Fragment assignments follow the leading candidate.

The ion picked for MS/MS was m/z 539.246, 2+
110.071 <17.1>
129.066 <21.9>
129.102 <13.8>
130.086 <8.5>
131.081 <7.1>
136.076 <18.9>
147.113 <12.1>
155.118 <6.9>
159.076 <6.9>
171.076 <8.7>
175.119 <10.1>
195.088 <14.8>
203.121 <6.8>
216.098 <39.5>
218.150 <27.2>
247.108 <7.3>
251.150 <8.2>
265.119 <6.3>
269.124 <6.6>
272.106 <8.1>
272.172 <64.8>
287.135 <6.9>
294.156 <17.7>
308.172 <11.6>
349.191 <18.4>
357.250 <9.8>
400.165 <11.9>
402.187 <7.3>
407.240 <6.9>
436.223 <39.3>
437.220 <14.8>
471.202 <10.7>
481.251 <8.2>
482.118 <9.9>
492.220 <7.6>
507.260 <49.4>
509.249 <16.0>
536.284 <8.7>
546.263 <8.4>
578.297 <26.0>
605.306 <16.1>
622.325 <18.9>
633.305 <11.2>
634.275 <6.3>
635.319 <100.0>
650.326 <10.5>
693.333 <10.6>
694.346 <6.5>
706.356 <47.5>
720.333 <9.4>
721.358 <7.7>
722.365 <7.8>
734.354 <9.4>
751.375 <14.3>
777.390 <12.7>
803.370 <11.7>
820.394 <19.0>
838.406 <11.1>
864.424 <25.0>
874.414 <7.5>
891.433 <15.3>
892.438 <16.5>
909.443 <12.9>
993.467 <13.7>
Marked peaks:
| m/z | ion |
|---|---|
| 175.119 | y1 |
| 272.172 | y2 |
| 605.306 | y5 |
| 720.333 | y6 |
| 294.156 | y5-H2O++ |
Best hit: EEVDFADPR
Match confidence: 90%
Protein's organism: Mycobacterium tuberculosis
Another precursor seems to contribute: TNVGHLESAAGAASMAK, charge 3, m/z 538.94; its peaks: y1 147.113, b2 216.098, y2 218.150, y3 349.191, y4 436.223, y5 507.260, b5 509.249, y6 578.297, y7 635.319, y8 706.356, b7 751.375, y9 777.390, b8 838.406, y10 864.424, b9 909.443, y11 993.467

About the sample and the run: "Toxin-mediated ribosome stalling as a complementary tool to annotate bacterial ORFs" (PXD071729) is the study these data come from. The sample was sourced from Mycobacterium tuberculosis H37Rv. Digestion protease: trypsin. Recorded on Orbitrap Eclipse.